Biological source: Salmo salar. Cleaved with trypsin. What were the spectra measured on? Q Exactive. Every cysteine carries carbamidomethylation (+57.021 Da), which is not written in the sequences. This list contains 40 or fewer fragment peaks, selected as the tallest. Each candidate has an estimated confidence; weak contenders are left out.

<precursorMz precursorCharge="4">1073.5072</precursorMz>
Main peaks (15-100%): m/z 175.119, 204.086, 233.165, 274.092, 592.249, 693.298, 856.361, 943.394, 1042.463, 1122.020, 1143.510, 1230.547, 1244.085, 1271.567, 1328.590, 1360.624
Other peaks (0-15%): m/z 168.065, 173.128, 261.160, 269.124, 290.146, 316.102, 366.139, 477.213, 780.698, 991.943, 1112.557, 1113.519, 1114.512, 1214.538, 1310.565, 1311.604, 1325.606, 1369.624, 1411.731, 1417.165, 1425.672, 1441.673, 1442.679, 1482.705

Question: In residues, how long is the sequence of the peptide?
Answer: It contains 38 residues.

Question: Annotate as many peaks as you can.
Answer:
943.394  y8
1328.590  y13
1042.463  y9
1360.624  b23-NH3^2+
856.361  y7
1143.510  y10
1122.020  b19^2+
233.165  a2
693.298  y6
175.119  y1
1244.085  b21^2+
1271.567  y12
592.249  y5
261.160  b2
1214.538  y11
1417.165  b24-NH3^2+
1411.731  b13
1112.557  b10
1442.679  y14 iso1
1441.673  y14
1425.672  b24^2+
290.146  y2
780.698  b20^3+
1325.606  b22^2+

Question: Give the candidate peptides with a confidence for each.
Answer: {"FISGSQNQHLSVIQYHCNEPFYSLLGGATVSYTCAADR": "high"}

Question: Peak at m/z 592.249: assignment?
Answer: It is y5 at m/z 592.249: the last 5 residues (CAADR), charge 1+.

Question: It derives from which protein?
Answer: complement subcomponent C1r (c1r, A0ABM3DC40), residues 389 to 426; number of other genes with the same peptide: 1.

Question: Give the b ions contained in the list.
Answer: b2, b10, b13, b19, b20, b21, b22 and b24.

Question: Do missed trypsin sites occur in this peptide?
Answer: Missed cleavages: none.